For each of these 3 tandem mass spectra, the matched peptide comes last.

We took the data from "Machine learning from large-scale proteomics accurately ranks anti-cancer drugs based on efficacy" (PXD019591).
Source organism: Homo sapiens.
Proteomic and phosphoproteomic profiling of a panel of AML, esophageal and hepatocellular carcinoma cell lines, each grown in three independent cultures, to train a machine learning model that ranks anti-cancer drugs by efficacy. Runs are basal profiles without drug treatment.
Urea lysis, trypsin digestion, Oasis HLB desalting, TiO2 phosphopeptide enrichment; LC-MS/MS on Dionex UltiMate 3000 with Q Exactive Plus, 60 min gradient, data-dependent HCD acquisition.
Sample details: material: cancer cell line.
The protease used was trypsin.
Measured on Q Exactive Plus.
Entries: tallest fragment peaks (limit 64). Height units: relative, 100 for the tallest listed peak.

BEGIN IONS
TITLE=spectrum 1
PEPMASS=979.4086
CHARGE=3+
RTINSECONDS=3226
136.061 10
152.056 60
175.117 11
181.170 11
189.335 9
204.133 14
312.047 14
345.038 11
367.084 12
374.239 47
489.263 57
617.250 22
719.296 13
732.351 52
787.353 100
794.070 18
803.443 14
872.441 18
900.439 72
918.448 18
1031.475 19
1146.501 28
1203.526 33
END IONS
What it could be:
1) RTDEDAVLMDGMT(ph)ESDTASVNEN(deam)GLGK (confidence 90%)
Mods: phosphorylation on T13 and deamidation on N23; Mass error: -2.1 ppm
Ion assignments:
204.133 y2
374.239 y4
489.263 y5
732.351 y7
918.448 y9
617.250 b5
787.353 b7
900.439 b8
1031.475 b9
1146.501 b10
1203.526 b11
872.441 a8

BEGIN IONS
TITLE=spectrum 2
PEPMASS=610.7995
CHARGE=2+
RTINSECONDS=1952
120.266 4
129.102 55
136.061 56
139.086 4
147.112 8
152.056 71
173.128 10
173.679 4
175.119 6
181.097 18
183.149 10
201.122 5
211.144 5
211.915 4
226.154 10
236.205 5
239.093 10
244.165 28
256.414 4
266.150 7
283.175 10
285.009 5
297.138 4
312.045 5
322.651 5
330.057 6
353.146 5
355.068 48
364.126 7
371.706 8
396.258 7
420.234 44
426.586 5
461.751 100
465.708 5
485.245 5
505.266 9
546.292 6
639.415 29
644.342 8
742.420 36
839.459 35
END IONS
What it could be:
1) IST(ph)PPVSSQPK (confidence 98%)
Mods: phosphorylation on T3; Mass error: -0.4 ppm
Ion assignments:
147.112 y1
244.165 y2
546.292 y5
371.706 y7++
839.459 y8
420.234 y8++
201.122 b2
129.102 y1-H2O
226.154 y2-H2O
461.751 y9-H3PO4++
505.266 y10-H3PO4++
364.126 b3-H2O
173.128 a2

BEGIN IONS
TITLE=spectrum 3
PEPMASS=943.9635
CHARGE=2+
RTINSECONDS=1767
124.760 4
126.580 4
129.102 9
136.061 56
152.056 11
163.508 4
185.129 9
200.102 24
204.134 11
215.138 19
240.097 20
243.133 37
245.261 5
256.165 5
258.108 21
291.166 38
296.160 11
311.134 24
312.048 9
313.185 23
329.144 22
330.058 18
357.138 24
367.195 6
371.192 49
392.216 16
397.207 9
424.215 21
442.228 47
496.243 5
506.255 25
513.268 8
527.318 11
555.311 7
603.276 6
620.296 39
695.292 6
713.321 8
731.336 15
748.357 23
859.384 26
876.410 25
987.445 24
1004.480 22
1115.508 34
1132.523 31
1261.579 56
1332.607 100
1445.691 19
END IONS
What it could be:
1) LQ(deam)QALAEQQQQNNTSGK (confidence 98%)
Mods: deamidation on Q2; Mass error: -0.3 ppm
Ion assignments:
204.134 y2
291.166 y3
392.216 y4
506.255 y5
620.296 y6
748.357 y7
876.410 y8
1004.480 y9
1132.523 y10
1261.579 y11
1332.607 y12
1445.691 y13
243.133 b2
371.192 b3
442.228 b4
555.311 b5
129.102 y1-H2O
603.276 y6-NH3
731.336 y7-NH3
859.384 y8-NH3
987.445 y9-NH3
1115.508 y10-NH3
424.215 b4-H2O
215.138 a2
527.318 a5
185.129 int(AL)
200.102 int(QA)
256.165 int(ALA)
258.108 int(Q(deam)Q)
313.185 int(QAL)
329.144 int(Q(deam)QA)